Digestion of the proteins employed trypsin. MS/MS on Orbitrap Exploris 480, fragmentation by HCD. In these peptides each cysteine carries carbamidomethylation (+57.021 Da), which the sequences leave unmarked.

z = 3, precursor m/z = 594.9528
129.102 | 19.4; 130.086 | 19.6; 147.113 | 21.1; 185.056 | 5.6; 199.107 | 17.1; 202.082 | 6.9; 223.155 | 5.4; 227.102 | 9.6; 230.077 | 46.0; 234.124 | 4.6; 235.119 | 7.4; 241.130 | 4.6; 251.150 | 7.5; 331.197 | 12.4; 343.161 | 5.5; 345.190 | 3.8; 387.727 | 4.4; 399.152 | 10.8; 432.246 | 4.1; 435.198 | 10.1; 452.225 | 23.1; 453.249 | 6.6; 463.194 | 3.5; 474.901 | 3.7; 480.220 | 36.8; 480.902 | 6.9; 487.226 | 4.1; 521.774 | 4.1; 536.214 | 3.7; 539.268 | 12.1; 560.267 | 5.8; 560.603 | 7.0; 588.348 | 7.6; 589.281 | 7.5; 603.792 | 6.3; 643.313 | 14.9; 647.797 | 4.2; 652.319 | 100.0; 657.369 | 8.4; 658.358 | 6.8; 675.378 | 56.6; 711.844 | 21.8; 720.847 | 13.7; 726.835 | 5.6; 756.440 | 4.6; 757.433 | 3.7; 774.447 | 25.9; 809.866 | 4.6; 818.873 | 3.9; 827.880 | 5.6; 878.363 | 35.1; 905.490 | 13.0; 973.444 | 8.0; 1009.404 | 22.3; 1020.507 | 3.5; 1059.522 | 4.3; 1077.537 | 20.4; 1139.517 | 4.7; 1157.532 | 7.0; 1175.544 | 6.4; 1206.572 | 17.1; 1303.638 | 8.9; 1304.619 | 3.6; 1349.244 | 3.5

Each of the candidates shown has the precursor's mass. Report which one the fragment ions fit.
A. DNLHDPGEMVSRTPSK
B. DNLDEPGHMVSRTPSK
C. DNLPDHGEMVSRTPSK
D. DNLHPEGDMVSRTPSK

Option D. Matched b and y ions by option: 19 for A, 17 for B, 16 for C and 24 for D.

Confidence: near certain, 99%
Ions assigned: 129.102 (y1-H2O) | 130.086 (y1-NH3) | 147.113 (y1) | 199.107 (internal TP) | 202.082 (a2) | 223.155 (internal LH-CO) | 227.102 (internal PE) | 230.077 (b2) | 235.119 (internal HP) | 251.150 (internal LH) | 331.197 (y3) | 343.161 (b3) | 345.190 (internal SRT) | 387.727 (y7 2+) | 399.152 (internal PEGD) | 432.246 (y4) | 452.225 (a4) | 453.249 (y8 2+) | 463.194 (b4-NH3) | 480.220 (b4) | 480.902 (y13 3+) | 539.268 (y10 2+) | 588.348 (y5) | 589.281 (precursor-NH3 3+) | 603.792 (y11 2+) | 643.313 (y12-H2O 2+) | 652.319 (y12 2+) | 657.369 (y6-H2O) | 658.358 (y6-NH3) | 675.378 (y6) | 711.844 (y13-H2O 2+) | 720.847 (y13 2+) | 726.835 (b13 2+) | 756.440 (y7-H2O) | 774.447 (y7) | 809.866 (b15-H2O 2+) | 818.873 (b15 2+) | 878.363 (b8) | 905.490 (y8) | 1009.404 (b9) | 1020.507 (y9) | 1059.522 (y10-H2O) | 1077.537 (y10) | 1206.572 (y11) | 1303.638 (y12)